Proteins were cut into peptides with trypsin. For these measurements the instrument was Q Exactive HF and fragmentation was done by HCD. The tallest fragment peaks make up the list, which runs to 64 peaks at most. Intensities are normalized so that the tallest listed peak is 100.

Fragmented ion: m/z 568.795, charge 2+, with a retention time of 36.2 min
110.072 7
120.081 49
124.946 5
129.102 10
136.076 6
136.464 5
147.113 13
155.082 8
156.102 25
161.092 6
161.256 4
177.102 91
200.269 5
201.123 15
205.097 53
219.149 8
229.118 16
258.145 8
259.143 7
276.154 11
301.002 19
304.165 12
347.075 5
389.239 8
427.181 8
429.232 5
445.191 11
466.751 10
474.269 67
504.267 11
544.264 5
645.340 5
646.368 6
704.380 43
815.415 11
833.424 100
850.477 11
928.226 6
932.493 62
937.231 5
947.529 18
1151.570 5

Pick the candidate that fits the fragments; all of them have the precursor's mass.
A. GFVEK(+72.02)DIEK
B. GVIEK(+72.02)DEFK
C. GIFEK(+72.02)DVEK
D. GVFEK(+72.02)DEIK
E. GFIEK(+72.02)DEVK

Option A. Matched b and y ions per candidate: 10 for A, 1 for B, 2 for C, 6 for D and 4 for E.

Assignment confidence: 0.90
Annotated peaks:
120.081: immonium F
129.102: y1-18
147.113: y1
177.102: a2
201.123: internal VE-28
205.097: b2
229.118: internal VE
258.145: y2-18
276.154: y2
304.165: b3
389.239: y3
427.181: internal EK(+72.02)D-18
429.232: internal VEK(+72.02)
445.191: internal EK(+72.02)D
466.751: y7^2+
504.267: y4
544.264: internal VEK(+72.02)D
704.380: y5
815.415: y6-18
833.424: y6
932.493: y7